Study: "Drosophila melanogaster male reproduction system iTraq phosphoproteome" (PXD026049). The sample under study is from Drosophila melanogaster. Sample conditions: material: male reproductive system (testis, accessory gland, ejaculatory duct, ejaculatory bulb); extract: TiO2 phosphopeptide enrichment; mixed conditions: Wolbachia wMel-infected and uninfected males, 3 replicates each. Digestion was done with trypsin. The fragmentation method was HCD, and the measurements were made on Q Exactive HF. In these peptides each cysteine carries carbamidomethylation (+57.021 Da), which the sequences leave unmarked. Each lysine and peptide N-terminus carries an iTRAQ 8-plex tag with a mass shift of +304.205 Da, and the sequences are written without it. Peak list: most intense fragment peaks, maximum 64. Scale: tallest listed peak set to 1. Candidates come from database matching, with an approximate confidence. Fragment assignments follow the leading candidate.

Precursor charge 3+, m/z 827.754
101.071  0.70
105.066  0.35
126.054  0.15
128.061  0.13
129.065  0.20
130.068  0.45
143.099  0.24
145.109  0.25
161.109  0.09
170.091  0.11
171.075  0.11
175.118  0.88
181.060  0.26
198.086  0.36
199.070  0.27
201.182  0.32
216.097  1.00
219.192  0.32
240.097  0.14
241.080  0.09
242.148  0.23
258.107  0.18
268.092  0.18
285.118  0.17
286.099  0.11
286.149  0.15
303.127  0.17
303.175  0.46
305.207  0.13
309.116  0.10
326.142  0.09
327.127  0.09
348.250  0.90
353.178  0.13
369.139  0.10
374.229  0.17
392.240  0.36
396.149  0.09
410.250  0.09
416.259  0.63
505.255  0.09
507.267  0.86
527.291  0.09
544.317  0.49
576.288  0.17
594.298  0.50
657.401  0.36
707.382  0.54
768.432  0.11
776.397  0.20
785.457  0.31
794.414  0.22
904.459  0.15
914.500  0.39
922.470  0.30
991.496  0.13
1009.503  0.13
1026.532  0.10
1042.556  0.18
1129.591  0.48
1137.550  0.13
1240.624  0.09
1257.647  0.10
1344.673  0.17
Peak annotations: 175.12: y(1), 303.18: y(2), 416.26: y(3), 544.32: y(4), 657.40: y(5), 785.46: y(6), 914.50: y(7), 1042.56: y(8), 1129.59: y(9), 1257.65: y(10), 1344.67: y(11), 392.24: b(1), 507.27: b(2), 594.30: b(3), 707.38: b(4), 794.41: b(5), 922.47: b(6), 1009.50: b(7), 1137.55: b(8), 286.15: y(2)-NH3, 527.29: y(4)-NH3, 768.43: y(6)-NH3, 1240.62: y(10)-NH3, 576.29: b(3)-H2O, 776.40: b(5)-H2O, 904.46: b(6)-H2O, 991.50: b(7)-H2O, 198.09: int. SQ-H2O, 216.10: int. SQ, 240.10: int. QE-H2O, 242.15: int. QL, 258.11: int. QE, 285.12: int. SQS-H2O, 303.13: int. SQS, 101.07: immonium Q
Proposed sequence: SN[+0.9840]SLSQSQSQSQEQLQLQR
Chance of being right: 99%
Other candidates: none in contention
Modified residues: deamidation on N2
Protein: Accessory gland protein Acp36DE (Acp36DE, Q9V3R1)
Taxon: Drosophila melanogaster
Residues whose order the peaks leave open: none